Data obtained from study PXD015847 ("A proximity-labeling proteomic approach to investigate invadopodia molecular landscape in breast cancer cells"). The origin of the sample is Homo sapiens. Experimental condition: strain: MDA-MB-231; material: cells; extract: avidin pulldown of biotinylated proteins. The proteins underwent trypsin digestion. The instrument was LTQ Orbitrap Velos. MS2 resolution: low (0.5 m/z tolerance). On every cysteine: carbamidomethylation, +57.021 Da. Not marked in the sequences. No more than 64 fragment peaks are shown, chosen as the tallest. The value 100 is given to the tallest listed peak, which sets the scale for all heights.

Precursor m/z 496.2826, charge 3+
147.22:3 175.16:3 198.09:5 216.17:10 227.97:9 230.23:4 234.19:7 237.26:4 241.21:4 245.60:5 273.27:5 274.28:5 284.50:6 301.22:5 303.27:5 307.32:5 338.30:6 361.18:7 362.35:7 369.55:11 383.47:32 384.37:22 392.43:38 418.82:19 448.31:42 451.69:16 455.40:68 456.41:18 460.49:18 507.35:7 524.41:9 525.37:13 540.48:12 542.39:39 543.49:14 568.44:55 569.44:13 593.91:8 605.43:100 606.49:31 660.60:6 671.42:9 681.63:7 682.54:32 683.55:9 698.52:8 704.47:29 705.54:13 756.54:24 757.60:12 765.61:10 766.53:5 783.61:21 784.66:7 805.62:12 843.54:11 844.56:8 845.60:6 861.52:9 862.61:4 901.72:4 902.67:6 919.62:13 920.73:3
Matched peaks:
  147.22 y1+
  362.35 y3+
  605.43 y5+
  303.27 y5++
  704.47 y6+
  805.62 y7+
  919.62 y8+
  460.49 y8++
  455.40 b4+
  568.44 b5+
  682.54 b6+
  783.61 b7+
  392.43 b7++
  383.47 b7-H2O++
  540.48 a5+
  456.41 b4+ isotope
  569.44 b5+ isotope
  606.49 y5+ isotope
  683.55 b6+ isotope
  705.54 y6+ isotope
  784.66 b7+ isotope
  920.73 y8+ isotope
Possible peptides:
* RVQALNTVN(+0.98)QSKK 65%
* RVQALNTVNQ(+0.98)SKK 30%
Taxon: Homo sapiens